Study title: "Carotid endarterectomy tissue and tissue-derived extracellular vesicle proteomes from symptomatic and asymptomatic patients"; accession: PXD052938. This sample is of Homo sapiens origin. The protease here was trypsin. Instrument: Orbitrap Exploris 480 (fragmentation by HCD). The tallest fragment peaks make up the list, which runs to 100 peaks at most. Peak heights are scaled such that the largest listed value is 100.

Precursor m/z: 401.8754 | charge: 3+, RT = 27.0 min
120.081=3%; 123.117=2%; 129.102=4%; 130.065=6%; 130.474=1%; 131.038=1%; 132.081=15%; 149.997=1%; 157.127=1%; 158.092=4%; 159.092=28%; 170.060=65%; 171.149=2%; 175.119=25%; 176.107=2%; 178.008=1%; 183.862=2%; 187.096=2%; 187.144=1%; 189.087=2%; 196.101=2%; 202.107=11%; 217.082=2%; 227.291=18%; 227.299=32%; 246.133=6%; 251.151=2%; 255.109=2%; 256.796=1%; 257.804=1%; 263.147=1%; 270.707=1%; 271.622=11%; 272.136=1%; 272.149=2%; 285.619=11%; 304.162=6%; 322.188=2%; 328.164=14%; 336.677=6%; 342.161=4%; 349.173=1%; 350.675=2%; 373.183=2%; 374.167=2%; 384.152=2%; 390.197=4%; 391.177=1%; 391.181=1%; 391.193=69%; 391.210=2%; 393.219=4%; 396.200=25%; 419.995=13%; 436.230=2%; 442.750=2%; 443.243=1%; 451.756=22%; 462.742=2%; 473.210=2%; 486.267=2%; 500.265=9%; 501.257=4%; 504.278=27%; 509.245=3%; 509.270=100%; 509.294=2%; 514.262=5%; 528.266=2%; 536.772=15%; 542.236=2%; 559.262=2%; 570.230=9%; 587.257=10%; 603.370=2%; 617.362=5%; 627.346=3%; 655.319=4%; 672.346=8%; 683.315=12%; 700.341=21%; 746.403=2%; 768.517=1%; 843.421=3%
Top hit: WDRELISER
Conf.: near certain
Modified residues: none
Chemical formula: C52H82N16O17
Calculated monoisotopic mass: 1202.6044 Da
Share of listed intensity explained: 59%
Backbone bonds with an ion: 8 of 8
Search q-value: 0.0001
Protein: Hemopexin (HPX, P02790)
Residues: 81-89
Residues whose order the peaks leave open: none
Fragment annotation: 158.092 y1-NH3, 159.092 imm. W, 175.119 y1, 187.096 y3-H2O^2, 189.087 internal SE-CO, 196.101 y3^2, 217.082 internal SE, 272.136 internal DR, 285.619 b4-NH3^2, 304.162 y2, 342.161 b5-NH3^2, 350.675 b5^2, 373.183 y3-H2O, 374.167 y3-NH3, 391.193 y3, 396.200 parent-NH3^3, 442.750 y7-H2O^2, 443.243 y7-NH3^2, 451.756 y7^2, 486.267 y4-H2O, 500.265 y8-H2O^2, 504.278 y4, 509.270 y8^2, 514.262 internal DREL, 559.262 a4, 570.230 b4-NH3, 587.257 b4, 617.362 y5, 672.346 a5, 683.315 b5-NH3, 700.341 b5, 746.403 y6